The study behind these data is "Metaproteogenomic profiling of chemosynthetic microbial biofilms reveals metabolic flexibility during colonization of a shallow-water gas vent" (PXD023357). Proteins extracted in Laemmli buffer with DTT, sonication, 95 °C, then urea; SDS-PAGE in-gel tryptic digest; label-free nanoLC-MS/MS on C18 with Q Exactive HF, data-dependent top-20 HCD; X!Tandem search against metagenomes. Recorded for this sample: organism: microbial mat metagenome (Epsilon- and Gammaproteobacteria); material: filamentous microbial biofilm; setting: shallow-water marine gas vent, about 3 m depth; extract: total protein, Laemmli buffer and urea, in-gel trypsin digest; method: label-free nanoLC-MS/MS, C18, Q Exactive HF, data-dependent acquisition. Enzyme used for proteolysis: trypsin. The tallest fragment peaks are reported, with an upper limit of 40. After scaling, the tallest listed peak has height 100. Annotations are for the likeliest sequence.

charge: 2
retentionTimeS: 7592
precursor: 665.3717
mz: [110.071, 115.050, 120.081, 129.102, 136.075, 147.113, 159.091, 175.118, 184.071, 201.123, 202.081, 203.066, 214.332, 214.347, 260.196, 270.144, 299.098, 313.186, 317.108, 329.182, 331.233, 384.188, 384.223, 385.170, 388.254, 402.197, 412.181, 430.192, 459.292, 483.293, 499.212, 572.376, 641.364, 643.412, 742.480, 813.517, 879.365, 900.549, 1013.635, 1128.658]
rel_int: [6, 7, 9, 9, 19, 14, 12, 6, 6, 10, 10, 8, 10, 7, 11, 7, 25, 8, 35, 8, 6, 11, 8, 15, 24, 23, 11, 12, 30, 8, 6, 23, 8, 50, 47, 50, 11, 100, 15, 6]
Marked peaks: b2 at 115.050, y1-H2O at 129.102, y1 at 147.113, b3-H2O at 184.071, int LS at 201.123, b3 at 202.081, int SD at 203.066, y2 at 260.196, b4-H2O at 299.098, int ALAG at 313.186, b4 at 317.108, int SAVA at 329.182, y3 at 331.233, y4 at 388.254, a5 at 402.197, b5-H2O at 412.181, b5 at 430.192, y5 at 459.292, b6-H2O at 499.212, y6 at 572.376, y7 at 643.412, y8 at 742.480, y9 at 813.517, y10 at 900.549, y11 at 1013.635, y12 at 1128.658
Suggested sequence: GGSDLSAVALAGALK
P(correct): 0.50
Competing matches: GGSDLSAVAIAGAIK 0.50
The I/L forms fit the peaks equally well.
Neutral mass: 1328.729 Da